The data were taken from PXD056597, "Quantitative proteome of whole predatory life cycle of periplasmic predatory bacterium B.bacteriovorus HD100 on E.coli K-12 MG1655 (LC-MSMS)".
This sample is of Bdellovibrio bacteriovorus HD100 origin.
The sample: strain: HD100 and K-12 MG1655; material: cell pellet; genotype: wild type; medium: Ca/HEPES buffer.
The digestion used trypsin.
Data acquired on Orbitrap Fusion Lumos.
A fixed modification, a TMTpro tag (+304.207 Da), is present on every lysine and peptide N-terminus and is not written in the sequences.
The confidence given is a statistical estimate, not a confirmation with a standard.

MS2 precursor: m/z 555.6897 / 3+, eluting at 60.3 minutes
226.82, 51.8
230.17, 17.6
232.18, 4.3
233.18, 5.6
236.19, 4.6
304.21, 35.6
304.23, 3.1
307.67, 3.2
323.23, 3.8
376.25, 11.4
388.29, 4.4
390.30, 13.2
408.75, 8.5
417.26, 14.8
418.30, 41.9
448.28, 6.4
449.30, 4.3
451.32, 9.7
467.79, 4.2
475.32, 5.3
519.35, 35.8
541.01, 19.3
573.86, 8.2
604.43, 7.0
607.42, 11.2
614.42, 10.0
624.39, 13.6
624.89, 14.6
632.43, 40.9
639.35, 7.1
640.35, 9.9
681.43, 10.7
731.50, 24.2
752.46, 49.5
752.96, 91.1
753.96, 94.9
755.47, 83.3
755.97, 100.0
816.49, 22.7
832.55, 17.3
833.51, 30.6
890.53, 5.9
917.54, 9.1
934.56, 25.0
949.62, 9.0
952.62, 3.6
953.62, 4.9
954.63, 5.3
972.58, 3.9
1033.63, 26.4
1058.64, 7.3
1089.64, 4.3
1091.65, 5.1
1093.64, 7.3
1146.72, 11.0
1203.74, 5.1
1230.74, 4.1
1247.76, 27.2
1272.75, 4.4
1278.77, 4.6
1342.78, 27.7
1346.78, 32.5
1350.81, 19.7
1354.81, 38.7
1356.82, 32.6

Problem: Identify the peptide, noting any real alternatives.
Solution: LTIVTPEKR (confidence 99%)

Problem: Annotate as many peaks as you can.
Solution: 607.42 = y2, 304.21 = y2++, 833.51 = y4, 417.26 = y4++, 934.56 = y5, 467.79 = y5++, 1033.63 = y6, 1146.72 = y7, 573.86 = y7++, 1247.76 = y8, 624.39 = y8++, 418.30 = b1, 519.35 = b2, 632.43 = b3, 832.55 = b5, 1058.64 = b7, 816.49 = y4-NH3, 408.75 = y4-NH3++, 917.54 = y5-NH3, 1230.74 = y8-NH3, 614.42 = b3-H2O, 390.30 = a1, 604.43 = a3, 624.89 = y8++ iso1